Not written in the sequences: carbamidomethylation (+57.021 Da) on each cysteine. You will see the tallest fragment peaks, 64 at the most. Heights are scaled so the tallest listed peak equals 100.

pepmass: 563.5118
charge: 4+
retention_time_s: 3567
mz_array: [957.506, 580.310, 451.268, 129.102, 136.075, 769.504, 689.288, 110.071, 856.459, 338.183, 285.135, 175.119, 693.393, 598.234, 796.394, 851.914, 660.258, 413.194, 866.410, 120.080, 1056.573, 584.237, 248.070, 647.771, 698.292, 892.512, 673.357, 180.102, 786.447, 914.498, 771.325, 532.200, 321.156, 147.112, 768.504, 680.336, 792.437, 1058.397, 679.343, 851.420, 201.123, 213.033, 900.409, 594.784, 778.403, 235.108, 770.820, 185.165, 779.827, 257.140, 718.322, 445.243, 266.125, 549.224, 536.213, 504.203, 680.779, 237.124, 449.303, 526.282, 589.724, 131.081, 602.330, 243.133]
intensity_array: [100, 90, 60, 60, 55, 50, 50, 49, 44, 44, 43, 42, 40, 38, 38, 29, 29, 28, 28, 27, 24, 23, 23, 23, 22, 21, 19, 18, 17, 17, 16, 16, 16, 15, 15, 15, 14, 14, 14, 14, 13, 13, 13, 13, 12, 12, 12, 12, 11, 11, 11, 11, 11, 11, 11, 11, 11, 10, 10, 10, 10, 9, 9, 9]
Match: SCFHQPEGDHVTYLEIYR
Assignment confidence: firm
Other candidates: none found
Elemental formula: C100H143N27O31S | Theoretical neutral mass: 2250.0164 Da | Precursor mass error: +0.8 ppm | Share of listed intensity explained: 68% | Bond coverage: 12 of 17 | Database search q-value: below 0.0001 | Protein's organism: Toxoplasma gondii | Residues whose order the peaks leave open: S1-C2, F3-H4, P6-D9
Ion assignments: 175.119 y1 | 338.183 y2 | 451.268 y3 | 580.310 y4 | 693.393 y5 | 856.459 y6 | 957.506 y7 | 1056.573 y8 | 796.394 y13++ | 248.070 b2 | 532.200 b4 | 660.258 b5 | 1058.397 b9 | 598.234 b10++ | 647.771 b11++ | 698.292 b12++ | 779.827 b13++ | 321.156 y2-NH3 | 851.420 y14-H2O++ | 851.914 y14-NH3++ | 589.724 b10-NH3++ | 689.288 b12-H2O++ | 770.820 b13-H2O++ | 504.203 a4 | 201.123 internal VT | 243.133 internal LE | 257.140 internal FH-CO | 266.125 internal HQ | 285.135 internal FH | 413.194 internal FHQ | 536.213 internal PEGDH | 110.071 imm H | 120.080 imm F | 136.075 imm Y | 771.325 b13-H2O++ M+1

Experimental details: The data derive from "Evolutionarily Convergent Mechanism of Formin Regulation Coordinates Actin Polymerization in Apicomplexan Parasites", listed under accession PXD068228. organism=Toxoplasma gondii ME49. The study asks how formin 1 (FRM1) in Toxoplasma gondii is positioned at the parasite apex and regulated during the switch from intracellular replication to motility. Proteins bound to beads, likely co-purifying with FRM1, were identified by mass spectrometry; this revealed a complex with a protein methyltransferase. Recorded for this sample: strain: ME49; extract: in-gel tryptic digest. Enzyme used for proteolysis: trypsin. MS/MS acquired on Orbitrap Eclipse.